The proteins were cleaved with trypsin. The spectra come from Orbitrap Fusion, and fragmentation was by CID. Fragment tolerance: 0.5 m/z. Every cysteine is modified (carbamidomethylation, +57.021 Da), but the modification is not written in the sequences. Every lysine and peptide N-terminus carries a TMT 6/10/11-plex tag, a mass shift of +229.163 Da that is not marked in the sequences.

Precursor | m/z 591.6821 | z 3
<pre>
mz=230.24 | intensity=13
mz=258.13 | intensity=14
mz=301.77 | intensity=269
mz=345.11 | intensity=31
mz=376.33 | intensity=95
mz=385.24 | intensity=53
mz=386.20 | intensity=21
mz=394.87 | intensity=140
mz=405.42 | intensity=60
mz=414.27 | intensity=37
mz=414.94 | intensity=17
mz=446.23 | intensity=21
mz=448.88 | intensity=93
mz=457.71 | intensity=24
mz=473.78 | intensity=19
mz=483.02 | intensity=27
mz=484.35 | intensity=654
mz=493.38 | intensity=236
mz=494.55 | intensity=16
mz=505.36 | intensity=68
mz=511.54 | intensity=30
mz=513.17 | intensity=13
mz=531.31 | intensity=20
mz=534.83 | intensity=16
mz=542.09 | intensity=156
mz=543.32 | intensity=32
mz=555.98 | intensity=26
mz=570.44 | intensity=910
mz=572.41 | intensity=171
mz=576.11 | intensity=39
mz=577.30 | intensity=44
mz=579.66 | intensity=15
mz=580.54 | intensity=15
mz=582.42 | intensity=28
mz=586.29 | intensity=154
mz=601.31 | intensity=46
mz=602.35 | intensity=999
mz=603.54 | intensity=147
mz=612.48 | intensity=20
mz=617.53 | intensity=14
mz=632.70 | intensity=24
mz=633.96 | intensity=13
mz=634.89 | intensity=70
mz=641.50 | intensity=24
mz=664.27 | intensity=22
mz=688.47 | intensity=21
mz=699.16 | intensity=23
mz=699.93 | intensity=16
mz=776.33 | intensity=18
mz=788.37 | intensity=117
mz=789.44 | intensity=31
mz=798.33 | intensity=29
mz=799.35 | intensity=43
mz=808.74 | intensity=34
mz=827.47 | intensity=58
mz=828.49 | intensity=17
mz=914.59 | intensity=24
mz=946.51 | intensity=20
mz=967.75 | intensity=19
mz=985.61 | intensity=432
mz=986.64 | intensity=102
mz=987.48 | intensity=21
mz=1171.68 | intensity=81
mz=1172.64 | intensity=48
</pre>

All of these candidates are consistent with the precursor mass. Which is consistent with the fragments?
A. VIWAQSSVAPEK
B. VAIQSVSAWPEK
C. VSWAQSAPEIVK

The answer is B. Ion matches (b and y): 10 for A, 14 for B and 4 for C.

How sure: 0.99
Peak assignments:
* 301.77 = y3²⁺
* 376.33 = y1
* 394.87 = y4²⁺
* 405.42 = b6-H2O²⁺
* 414.27 = b6²⁺
* 448.88 = b7-H2O²⁺
* 457.71 = b7²⁺
* 484.35 = b8-H2O²⁺
* 493.38 = b8²⁺
* 505.36 = y2
* 577.30 = b9-H2O²⁺
* 602.35 = y3
* 603.54 = y3 iso1
* 634.89 = b10²⁺
* 641.50 = b4
* 788.37 = y4
* 789.44 = y4 iso1
* 827.47 = b6
* 828.49 = b6 iso1
* 914.59 = b7
* 946.51 = y6
* 985.61 = b8
* 986.64 = b8 iso1
* 1171.68 = b9
* 1172.64 = b9 iso1